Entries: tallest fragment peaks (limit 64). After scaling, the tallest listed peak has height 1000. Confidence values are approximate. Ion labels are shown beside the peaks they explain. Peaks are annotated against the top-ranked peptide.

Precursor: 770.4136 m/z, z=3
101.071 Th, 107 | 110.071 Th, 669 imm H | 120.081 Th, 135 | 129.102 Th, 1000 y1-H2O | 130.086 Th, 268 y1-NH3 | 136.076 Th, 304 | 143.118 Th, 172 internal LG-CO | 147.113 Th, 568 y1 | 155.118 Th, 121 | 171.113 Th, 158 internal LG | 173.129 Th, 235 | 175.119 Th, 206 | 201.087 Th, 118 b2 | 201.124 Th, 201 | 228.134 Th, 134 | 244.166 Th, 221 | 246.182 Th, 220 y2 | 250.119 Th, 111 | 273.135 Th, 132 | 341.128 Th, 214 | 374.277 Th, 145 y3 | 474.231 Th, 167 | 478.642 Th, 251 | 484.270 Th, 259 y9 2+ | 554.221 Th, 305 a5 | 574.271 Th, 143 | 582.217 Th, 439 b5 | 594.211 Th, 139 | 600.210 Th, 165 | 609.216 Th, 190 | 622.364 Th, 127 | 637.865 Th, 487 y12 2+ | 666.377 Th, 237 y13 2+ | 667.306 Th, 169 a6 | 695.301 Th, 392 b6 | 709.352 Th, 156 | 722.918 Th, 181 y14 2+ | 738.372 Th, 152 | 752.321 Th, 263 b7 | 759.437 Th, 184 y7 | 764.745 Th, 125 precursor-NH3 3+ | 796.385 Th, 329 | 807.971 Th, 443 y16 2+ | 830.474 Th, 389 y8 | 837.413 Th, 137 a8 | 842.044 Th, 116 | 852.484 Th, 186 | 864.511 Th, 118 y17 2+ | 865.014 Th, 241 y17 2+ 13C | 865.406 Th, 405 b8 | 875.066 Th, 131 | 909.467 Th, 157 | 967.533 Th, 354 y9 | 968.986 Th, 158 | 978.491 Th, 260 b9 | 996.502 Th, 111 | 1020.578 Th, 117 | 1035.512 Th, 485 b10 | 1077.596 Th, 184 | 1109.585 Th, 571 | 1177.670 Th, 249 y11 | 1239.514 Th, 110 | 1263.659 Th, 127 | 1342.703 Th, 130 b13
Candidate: AEDEHLGILGPPIHANVGDKVK
Conf.: near certain, 99%
Also possible: none in contention
Theoretical neutral mass: 2308.2175 Da
Mass error: +0.6 ppm
Share of listed intensity explained: 62%
From protein: Ceruloplasmin (Cp, Q61147)
Location: 795-816
Taxon: Mus musculus
Precursor neutral mass: 2308.219 Da
Residues whose order the peaks leave open: A1-E2, D3-H5, P12-I13, N16-D19

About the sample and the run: Derived from Mus musculus. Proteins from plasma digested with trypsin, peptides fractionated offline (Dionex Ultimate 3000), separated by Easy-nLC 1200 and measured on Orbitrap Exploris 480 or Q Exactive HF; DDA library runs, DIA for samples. Sample details: material: blood plasma. The sample was digested using trypsin. Fragmented using HCD.